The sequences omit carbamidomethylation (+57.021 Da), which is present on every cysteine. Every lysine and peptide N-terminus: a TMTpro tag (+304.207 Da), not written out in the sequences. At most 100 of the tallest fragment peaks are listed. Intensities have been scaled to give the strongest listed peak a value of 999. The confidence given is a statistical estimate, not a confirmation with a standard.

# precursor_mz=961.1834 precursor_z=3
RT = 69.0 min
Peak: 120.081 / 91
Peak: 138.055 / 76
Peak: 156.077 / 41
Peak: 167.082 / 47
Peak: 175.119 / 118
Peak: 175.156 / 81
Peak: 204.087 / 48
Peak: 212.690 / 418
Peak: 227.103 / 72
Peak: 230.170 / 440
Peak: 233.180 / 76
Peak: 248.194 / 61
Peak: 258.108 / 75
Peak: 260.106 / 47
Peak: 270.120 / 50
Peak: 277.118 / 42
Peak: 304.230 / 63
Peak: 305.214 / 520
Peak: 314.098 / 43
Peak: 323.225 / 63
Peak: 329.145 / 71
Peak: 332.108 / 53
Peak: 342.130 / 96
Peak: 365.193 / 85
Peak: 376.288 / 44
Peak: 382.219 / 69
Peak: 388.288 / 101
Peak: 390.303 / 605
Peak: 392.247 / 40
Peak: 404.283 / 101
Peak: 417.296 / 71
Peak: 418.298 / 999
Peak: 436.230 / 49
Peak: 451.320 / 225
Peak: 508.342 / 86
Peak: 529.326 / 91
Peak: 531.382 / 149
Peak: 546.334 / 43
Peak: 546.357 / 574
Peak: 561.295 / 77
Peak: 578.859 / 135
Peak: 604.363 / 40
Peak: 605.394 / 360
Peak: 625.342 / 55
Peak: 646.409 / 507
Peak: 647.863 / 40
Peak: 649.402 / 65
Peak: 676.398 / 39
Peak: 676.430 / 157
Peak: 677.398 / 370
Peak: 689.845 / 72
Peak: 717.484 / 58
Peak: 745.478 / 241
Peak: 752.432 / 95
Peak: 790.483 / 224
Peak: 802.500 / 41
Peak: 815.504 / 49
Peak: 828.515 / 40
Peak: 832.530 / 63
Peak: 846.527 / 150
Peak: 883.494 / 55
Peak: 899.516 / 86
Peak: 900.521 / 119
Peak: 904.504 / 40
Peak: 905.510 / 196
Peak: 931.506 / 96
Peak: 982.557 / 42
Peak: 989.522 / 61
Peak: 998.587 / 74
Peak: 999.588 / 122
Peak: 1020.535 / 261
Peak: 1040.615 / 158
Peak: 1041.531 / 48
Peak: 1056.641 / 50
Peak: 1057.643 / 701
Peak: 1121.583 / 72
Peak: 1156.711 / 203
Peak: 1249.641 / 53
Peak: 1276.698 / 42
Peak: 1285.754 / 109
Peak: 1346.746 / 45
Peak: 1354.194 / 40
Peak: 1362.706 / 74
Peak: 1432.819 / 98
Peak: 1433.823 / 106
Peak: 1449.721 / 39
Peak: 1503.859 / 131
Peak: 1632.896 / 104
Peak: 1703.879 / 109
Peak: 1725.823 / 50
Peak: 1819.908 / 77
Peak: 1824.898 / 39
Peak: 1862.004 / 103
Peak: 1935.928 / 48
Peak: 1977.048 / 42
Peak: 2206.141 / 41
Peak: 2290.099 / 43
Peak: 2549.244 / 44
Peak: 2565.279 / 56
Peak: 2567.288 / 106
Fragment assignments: 418.298: b1+; 1057.643: y7+; 390.303: a1+; 546.357: b2+; 305.214: cleaved tag; 677.398: b3+; 605.394: y3+; 1020.535: b6+; 451.320: y1+; 790.483: b4+; 1156.711: y8+; 905.510: b5+; 1040.615: y7-NH3+; 676.430: y4+; 578.859: y8++; 1503.859: y11+; 1285.754: y9+; 1433.823: y10+ 13C; 1632.896: y12+; 1862.004: y14+; 1432.819: y10+; 931.506: y14++; 752.432: y11++; 529.326: y7++; 120.081: imm F; 508.342: y2+; 258.108: int QE; 1121.583: b7+; 329.145: int QEA; 382.219: int PQR; 649.402: a3+; 832.530: y5+; 332.108: int DDT; 1249.641: b8+; 1725.823: b12+; 815.504: y5-NH3+; 260.106: int QM; 314.098: int DDT-H2O; 277.118: int FE; 1977.048: y15+; 1449.721: b10+; 1824.898: b13+
What it could be:
  IQMLDDTQEAFEVPQRAPGK 0.99
Calculated mass: 2880.5301 Da | Precursor error: -0.6 ppm | Cleavages seen: 18 of 19 | Source protein: FERM, ARHGEF and pleckstrin domain-containing protein 1 (Farp1, F1LYQ8) | Location: 44-63 | Organism: Rattus norvegicus | Precursor neutral mass: 2880.528 Da | Stretches of unproven order: P14-Q15

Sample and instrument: The material is from Rattus norvegicus. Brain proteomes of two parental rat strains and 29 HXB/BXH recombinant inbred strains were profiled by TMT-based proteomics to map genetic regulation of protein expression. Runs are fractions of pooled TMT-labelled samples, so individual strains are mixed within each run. Sample conditions: material: whole brain. The proteins had been digested by trypsin. Instrument and fragmentation method: Orbitrap Fusion, HCD.